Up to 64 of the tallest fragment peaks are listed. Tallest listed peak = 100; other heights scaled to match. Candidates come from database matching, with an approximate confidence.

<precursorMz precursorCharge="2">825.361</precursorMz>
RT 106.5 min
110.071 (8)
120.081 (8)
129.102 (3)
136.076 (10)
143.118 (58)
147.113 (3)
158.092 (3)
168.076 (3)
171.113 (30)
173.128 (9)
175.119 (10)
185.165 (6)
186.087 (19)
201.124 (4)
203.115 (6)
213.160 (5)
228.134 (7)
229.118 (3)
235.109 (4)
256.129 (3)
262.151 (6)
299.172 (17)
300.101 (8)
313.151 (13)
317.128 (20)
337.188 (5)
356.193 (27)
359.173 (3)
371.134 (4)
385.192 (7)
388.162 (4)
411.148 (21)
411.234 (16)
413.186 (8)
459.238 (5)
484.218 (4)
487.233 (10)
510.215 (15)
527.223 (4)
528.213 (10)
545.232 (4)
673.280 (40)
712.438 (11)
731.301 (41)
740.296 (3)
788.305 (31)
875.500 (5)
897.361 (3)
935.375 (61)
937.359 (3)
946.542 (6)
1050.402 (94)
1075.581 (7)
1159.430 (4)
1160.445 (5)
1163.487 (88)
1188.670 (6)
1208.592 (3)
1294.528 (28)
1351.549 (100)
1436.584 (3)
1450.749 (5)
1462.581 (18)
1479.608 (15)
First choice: AVQGMLDFDYVC(+45.99)SR, probability 99%
Modified residues: methylthio (MMTS) blocking on C12
Formula: C70H108N18O22S3
Calculated mass: 1648.7048 Da
Cleavages seen: 12 of 13
Source protein: ATP-citrate synthase (Acly, P16638)
Protein positions: 507-520
Taxon: Rattus norvegicus
Order not fixed by the main ion series: A1-V2
Peak identities: 120.081 = imm. F, 136.076 = imm. Y, 143.118 = a2, 158.092 = y1-NH3, 171.113 = b2, 175.119 = y1, 186.087 = internal QG, 201.124 = internal LD-CO, 228.134 = internal VQ, 229.118 = internal LD, 262.151 = y2, 299.172 = b3, 317.128 = internal QGM, 356.193 = b4, 411.148 = y3, 459.238 = a5, 487.233 = b5, 510.215 = y4, 673.280 = y5, 731.301 = y12-H2O^2, 788.305 = y6, 935.375 = y7, 1050.402 = y8, 1163.487 = y9, 1294.528 = y10, 1351.549 = y11, 1462.581 = y12-NH3, 1479.608 = y12

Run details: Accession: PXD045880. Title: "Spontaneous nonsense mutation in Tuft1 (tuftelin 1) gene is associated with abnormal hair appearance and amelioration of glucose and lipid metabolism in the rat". The sample under study is from Rattus norvegicus. The sample: strain: BXH6 recombinant inbred; material: liver; genotype: Tuft1 nonsense mutant. For digestion, trypsin was used. Acquired on Orbitrap Exploris 480 with HCD.